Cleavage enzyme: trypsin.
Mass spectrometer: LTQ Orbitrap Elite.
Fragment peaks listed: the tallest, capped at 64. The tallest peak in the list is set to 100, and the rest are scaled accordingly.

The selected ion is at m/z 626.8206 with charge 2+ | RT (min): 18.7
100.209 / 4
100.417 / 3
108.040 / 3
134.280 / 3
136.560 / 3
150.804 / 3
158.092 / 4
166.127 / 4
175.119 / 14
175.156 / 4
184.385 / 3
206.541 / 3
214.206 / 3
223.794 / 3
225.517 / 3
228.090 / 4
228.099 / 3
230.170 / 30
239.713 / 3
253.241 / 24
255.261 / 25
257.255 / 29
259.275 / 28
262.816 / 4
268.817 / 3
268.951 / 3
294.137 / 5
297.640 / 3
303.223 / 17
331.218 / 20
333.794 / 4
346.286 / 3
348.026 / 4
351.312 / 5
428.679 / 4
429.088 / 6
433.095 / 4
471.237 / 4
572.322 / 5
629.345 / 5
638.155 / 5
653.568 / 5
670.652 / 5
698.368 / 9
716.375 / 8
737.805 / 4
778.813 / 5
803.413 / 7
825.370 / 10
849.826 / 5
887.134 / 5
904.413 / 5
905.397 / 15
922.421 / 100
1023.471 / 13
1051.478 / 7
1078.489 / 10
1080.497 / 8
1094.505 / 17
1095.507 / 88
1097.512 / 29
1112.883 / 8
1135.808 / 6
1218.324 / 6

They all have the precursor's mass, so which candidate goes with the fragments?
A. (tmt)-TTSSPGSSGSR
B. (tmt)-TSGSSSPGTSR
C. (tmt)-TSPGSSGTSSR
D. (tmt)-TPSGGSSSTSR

D fits best.

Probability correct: 99%
Peak identities: 158.092 = y1-NH3, 175.119 = y1, 230.170 = tag ion, 303.223 = a1, 331.218 = b1, 572.322 = b4, 629.345 = b5, 698.368 = b6-H2O, 716.375 = b6, 803.413 = b7, 825.370 = y9, 904.413 = y10-H2O, 905.397 = y10-NH3, 922.421 = y10